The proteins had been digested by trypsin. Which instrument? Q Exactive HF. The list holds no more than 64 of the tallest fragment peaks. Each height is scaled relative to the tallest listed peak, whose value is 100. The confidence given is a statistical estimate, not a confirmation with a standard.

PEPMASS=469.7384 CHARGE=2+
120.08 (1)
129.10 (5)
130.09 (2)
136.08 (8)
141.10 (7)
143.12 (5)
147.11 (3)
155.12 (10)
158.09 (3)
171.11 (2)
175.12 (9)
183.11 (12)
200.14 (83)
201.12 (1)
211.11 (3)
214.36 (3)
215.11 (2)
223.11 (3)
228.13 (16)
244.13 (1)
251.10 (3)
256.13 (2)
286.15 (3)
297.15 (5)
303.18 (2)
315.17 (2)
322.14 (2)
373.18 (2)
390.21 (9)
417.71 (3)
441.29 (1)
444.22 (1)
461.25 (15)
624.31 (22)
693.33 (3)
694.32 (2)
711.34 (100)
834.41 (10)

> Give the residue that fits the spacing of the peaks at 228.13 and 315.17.
A residue mass of 87.03, that of serine (S), matches the observed gap of 87.04.

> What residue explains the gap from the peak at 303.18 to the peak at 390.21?
A gap of 87.03 fits serine (S), residue mass 87.03.

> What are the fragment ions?
175.12 y1 +R; 303.18 y3 +AG; 390.21 y4 +S; 461.25 y5 +A; 624.31 y6 +Y; 711.34 y7 +S; 228.13 b2 +NL; 315.17 b3 +S; 158.09 y1-NH3; 215.11 y2-NH3; 286.15 y3-NH3; 373.18 y4-NH3; 444.22 y5-NH3; 693.33 y7-H2O; 694.32 y7-NH3; 211.11 b2-NH3; 297.15 b3-H2O; 200.14 a2; 183.11 internal LS-H2O; 201.12 internal LS; 223.11 internal SY-CO; 251.10 internal SY; 322.14 internal SYA; 136.08 immonium Y

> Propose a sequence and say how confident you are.
NLSYASAGR (near certain)

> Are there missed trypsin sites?
None were missed.

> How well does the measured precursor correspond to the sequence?
With a calculated m/z of 469.7381, the error comes to +0.5 ppm.